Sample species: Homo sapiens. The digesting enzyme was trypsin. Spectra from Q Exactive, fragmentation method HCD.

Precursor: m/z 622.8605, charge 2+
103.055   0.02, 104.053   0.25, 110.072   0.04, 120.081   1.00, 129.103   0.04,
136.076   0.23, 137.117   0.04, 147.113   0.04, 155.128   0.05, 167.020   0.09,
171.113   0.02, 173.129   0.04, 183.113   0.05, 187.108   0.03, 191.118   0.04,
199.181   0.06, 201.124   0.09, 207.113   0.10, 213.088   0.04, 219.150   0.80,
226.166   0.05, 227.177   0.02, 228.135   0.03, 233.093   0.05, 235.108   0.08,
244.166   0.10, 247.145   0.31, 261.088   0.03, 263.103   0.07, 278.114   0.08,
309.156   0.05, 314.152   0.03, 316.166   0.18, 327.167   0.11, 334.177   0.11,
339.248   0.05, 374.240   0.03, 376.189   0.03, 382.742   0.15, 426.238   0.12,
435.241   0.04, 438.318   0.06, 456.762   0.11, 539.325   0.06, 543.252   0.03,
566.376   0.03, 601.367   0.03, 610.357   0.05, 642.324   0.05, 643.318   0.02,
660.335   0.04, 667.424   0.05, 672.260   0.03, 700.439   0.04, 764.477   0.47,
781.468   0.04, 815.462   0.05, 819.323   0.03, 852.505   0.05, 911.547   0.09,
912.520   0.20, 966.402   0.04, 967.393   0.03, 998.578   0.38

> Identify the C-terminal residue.
Lysine [K].

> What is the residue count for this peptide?
11 residues.

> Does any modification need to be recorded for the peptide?
Yes, this peptide has a heavy SILAC label on K11.

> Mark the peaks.
155.128 is y_1 +K[Label:13C(6)15N(2)]; 226.166 is y_2 +A; 339.248 is y_3 +L; 438.318 is y_4 +V; 566.376 is y_5 +Q; 667.424 is y_6 +T; 764.477 is y_7 +P; 382.742 is y_7++; 911.547 is y_8 +F; 998.578 is y_9 +S; 247.145 is b_2 +FV; 334.177 is b_3 +S; 137.117 is y_1-H2O; 316.166 is b_3-H2O; 219.150 is a_2; 187.108 is int. VS; 207.113 is int. SF-CO; 228.135 is int. QV; 235.108 is int. SF; 309.156 is int. PTQ-H2O; 327.167 is int. PTQ; 426.238 is int. PTQV; 610.357 is int. PTQVLA; 120.081 is F immonium

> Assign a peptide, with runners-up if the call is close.
FVSFPTQVLAK[Label:13C(6)15N(2)]
Estimated confidence: 99%

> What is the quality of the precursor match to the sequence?
The calculated value is m/z 622.8601, and the resulting error is +0.7 ppm.